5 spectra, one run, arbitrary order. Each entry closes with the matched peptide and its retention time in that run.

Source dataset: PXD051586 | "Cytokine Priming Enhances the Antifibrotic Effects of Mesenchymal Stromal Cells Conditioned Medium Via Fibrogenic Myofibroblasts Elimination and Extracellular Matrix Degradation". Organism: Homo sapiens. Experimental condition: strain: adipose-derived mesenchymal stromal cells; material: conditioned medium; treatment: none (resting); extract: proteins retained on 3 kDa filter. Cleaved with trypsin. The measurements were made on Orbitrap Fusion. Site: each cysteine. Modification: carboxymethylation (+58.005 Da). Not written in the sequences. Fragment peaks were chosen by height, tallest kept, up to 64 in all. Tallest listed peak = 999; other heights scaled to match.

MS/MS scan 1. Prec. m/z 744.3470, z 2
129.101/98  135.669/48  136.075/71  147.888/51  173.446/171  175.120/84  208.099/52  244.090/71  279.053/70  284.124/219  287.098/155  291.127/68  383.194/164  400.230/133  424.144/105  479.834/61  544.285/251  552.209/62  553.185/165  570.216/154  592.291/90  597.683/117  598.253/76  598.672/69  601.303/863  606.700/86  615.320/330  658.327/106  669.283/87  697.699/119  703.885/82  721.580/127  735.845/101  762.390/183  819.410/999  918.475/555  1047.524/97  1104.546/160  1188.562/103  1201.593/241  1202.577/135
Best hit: N[+0.9840]GNPGEVGFAGSPGAR
Conf.: 90%
Alternatives: NGN[+0.9840]PGEVGFAGSPGAR [5%]
The site of the modification is ambiguous.
What each peak is for the leading candidate: 819.41 = y9, 601.30 = y13^2+, 918.48 = y10, 615.32 = y7, 544.29 = y6, 1201.59 = y13, 284.12 = internal PGE, 762.39 = y8, 553.19 = b6-NH3, 383.19 = internal PGEV, 1104.55 = y12, 287.10 = b3, 570.22 = b6, 400.23 = y4, 658.33 = y14^2+, 424.14 = b5-NH3, 1047.52 = y11, 592.29 = y13-H2O^2+, 669.28 = b7, 175.12 = y1, 552.21 = b6-H2O
RT: 46.1 min

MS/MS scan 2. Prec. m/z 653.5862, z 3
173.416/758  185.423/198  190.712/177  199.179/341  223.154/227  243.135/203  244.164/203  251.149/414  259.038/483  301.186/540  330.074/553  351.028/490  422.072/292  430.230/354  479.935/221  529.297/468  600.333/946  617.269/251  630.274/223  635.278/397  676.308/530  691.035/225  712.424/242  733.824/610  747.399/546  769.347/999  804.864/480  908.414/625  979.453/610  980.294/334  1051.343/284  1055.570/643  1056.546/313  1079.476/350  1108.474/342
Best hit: [+27.9949]-CCAADDKEACFAVEGPK
Conf.: 90%
What each peak is: 769.35 = y14^2+, 600.33 = y6, 908.41 = y8, 979.45 = y9, 733.82 = y13^2+, 747.40 = y7, 301.19 = y3, 676.31 = y12^2+, 351.03 = b2, 804.86 = y15^2+, 529.30 = y5, 430.23 = y4, 980.29 = b8, 422.07 = b3, 1051.34 = b9, 244.16 = y2
RT: 66.6 min

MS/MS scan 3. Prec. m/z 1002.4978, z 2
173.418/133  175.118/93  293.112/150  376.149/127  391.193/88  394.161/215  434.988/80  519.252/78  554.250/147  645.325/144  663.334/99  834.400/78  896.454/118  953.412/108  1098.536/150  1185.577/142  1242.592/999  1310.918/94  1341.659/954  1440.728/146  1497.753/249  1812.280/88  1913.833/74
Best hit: YETLGVVGSTTTQLYTDR
Conf.: 99%
What each peak is: 1242.59 = y11, 1341.66 = y12, 1497.75 = y14, 394.16 = b3, 1098.54 = y9, 293.11 = b2, 554.25 = y4, 1440.73 = y13, 645.33 = b6-H2O, 1185.58 = y10, 376.15 = b3-H2O, 896.45 = y7, 663.33 = b6, 175.12 = y1, 391.19 = y3
RT: 74.3 min

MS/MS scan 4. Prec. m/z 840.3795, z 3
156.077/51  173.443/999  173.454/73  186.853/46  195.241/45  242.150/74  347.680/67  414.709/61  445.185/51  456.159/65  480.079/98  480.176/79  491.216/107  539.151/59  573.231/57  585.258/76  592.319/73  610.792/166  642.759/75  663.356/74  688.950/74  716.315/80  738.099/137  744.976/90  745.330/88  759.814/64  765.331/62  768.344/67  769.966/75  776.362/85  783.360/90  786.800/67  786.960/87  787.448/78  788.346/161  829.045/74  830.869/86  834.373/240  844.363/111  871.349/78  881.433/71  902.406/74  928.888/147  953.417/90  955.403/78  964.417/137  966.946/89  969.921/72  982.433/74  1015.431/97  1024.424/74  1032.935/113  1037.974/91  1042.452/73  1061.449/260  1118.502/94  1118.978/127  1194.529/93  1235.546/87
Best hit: GVLQGHAVQETDDTSHQEAACHK
Conf.: 99%
What each peak is: 1061.45 = y19^2+, 834.37 = precursor-H2O^3+, 788.35 = y21^3+, 928.89 = y16^2+, 964.42 = y17^2+, 1032.94 = y18^2+, 844.36 = y7, 491.22 = y8^2+, 1118.50 = b21^2+, 1037.97 = b20^2+, 966.95 = b18^2+, 716.32 = y6, 955.40 = y17-H2O^2+, 585.26 = y10^2+, 642.76 = y11^2+, 1024.42 = y18-NH3^2+, 902.41 = b17^2+, 663.36 = b7, 592.32 = b6, 445.19 = y3
RT: 17.7 min

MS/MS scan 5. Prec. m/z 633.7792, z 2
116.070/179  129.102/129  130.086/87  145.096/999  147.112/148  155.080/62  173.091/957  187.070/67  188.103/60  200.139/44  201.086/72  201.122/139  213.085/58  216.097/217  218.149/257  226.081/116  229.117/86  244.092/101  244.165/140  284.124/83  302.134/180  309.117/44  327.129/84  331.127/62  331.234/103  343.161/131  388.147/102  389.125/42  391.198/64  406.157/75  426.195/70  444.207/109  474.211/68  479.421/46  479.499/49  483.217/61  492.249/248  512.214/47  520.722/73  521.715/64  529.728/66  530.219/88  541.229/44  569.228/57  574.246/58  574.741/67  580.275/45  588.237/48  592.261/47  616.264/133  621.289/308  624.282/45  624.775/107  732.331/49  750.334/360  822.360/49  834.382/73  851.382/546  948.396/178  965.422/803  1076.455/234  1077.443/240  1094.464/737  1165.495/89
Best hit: TAENTEECIAK
Conf.: 99%
What each peak is: 145.10 = a2, 173.09 = b2, 965.42 = y8, 1094.46 = y9, 851.38 = y7, 750.33 = y6, 621.29 = y5, 218.15 = y2, 492.25 = y4, 1077.44 = y9-NH3, 1076.46 = y9-H2O, 216.10 = internal NT, 302.13 = b3, 948.40 = y8-NH3, 147.11 = y1, 201.12 = y2-NH3, 129.10 = y1-H2O, 226.08 = internal EN-H2O, 624.78 = precursor-H2O^2+, 331.23 = y3, 244.09 = internal EN, 1165.50 = y10, 130.09 = y1-NH3, 284.12 = b3-H2O, 201.09 = internal AE, 426.20 = y7^2+, 474.21 = y8-H2O^2+, 574.74 = y10-NH3^2+, 155.08 = b2-H2O, 483.22 = y8^2+, 188.10 = internal NT-CO, 574.25 = y10-H2O^2+, 732.33 = y6-H2O, 200.14 = y2-H2O
RT: 19.0 min